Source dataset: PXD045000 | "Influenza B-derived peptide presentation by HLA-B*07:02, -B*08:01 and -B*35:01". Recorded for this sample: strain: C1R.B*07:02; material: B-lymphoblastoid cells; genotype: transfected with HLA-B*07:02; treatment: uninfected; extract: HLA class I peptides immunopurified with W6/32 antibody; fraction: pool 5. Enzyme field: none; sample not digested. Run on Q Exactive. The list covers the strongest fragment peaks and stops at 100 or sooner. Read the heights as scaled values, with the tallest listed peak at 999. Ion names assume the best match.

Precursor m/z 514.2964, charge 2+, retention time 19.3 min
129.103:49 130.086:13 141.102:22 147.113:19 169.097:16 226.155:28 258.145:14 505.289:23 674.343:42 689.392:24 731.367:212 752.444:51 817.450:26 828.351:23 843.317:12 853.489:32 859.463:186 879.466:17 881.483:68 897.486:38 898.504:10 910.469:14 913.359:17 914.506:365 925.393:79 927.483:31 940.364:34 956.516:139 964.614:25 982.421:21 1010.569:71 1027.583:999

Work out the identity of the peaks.
147.113 -> y(1), 817.450 -> y(7), 914.506 -> y(8), 752.444 -> b(7), 881.483 -> b(8), 129.103 -> y(1)-18, 130.086 -> y(1)-17, 258.145 -> y(2)-18, 897.486 -> y(8)-17, 853.489 -> a(8), 505.289 -> p-18^2, 1027.583 -> p

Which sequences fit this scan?
IPRTVGQEK (confident)